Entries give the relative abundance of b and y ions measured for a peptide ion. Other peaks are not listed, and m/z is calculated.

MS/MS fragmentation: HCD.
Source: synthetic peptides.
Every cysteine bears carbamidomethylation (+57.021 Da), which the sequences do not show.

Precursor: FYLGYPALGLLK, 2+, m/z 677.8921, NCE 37
147.113 160 y1
260.197 220 y2
311.139 609 b2
373.281 140 y3
424.223 20 b3
430.302 420 y4
481.245 30 b4
543.386 270 y5
614.424 130 y6
711.476 999 y7
874.540 110 y8
931.561 370 y9
1044.645 260 y10
1207.708 20 y11
1208.671 10 b11

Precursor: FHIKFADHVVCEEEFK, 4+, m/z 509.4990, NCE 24
147.113 154 y1
285.135 307 b2
294.181 461 y2
365.863 154 b9+++
398.219 77 b3
398.885 307 b10+++
421.173 154 y6++
423.224 154 y3
452.229 230 b11+++
470.708 154 y7++
495.243 154 b12+++
498.756 845 b8++
538.257 77 b13+++
548.290 999 b9++
552.266 307 y4
581.272 77 b14+++
584.287 307 y14+++
597.825 461 b10++
629.973 307 y15+++
630.294 230 b15+++
677.840 230 b11++
681.309 307 y5
681.803 77 y11++
742.361 230 b12++
755.338 154 y12++
806.882 154 b13++
841.340 692 y6
871.404 77 b14++
940.408 154 y7

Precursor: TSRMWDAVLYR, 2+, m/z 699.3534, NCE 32
175.119 519 y1
189.087 80 b2
338.182 80 y2
345.188 160 b3
424.690 40 b7++
451.266 100 y3
474.224 30 b8++
476.229 30 b4
530.766 10 b9++
550.335 60 y4
605.313 60 y9++
621.372 999 y5
648.830 70 y10++
662.308 30 b5
736.399 200 y6
777.335 759 b6
848.372 130 b7
922.478 230 y7
947.440 230 b8
1053.519 260 y8
1060.524 200 b9
1223.588 110 b10

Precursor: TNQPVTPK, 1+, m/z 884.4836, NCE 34
147.113 50 y1
216.098 210 b2
244.166 450 y2
344.156 699 b3
345.213 480 y3
441.209 140 b4
444.282 30 y4
540.278 150 b5
541.334 999 y5
641.325 330 b6
669.393 70 y6
783.436 30 y7